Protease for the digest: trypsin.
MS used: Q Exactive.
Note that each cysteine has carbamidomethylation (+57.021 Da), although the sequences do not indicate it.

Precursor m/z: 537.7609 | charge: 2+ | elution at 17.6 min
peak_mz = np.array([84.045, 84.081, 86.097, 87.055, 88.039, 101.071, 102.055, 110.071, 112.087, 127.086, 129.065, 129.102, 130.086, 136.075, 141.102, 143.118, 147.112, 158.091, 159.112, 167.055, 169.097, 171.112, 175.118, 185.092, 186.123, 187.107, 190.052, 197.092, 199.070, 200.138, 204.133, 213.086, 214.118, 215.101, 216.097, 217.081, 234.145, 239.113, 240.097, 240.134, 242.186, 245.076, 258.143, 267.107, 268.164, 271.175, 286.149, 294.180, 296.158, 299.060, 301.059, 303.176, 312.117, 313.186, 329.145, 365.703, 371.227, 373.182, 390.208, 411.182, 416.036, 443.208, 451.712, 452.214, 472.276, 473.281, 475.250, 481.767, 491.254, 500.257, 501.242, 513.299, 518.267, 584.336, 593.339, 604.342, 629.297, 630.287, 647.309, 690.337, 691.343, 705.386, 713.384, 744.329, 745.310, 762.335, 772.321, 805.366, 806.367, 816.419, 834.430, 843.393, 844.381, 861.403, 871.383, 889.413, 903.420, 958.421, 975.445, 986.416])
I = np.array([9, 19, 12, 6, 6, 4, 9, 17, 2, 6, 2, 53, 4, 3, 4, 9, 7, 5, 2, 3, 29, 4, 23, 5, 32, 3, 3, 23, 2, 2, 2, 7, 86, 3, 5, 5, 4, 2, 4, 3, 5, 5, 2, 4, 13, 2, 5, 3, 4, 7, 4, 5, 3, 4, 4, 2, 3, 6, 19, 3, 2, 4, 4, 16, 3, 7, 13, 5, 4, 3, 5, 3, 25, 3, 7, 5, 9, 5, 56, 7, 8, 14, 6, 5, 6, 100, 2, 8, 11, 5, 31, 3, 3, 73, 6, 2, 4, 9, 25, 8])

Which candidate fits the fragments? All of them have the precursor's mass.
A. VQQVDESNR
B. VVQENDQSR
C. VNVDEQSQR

Choice C, VNVDEQSQR.

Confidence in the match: 0.99
Fragment matches:
175.118  y1+
303.176  y2+
390.208  y3+
518.267  y4+
647.309  y5+
762.335  y6+
861.403  y7+
975.445  y8+
214.118  b2+
313.186  b3+
158.091  y1-NH3+
286.149  y2-NH3+
373.182  y3-NH3+
500.257  y4-H2O+
501.242  y4-NH3+
629.297  y5-H2O+
630.287  y5-NH3+
744.329  y6-H2O+
745.310  y6-NH3+
843.393  y7-H2O+
844.381  y7-NH3+
958.421  y8-NH3+
197.092  b2-NH3+
296.158  b3-NH3+
411.182  b4-NH3+
186.123  a2+
187.107  internal VD-CO
215.101  internal VD
216.097  internal QS
217.081  internal DE-CO
245.076  internal DE
329.145  internal NVD
84.045  immonium E-H2O
87.055  immonium N
88.039  immonium D
101.071  immonium Q
102.055  immonium E
112.087  immonium R-NH3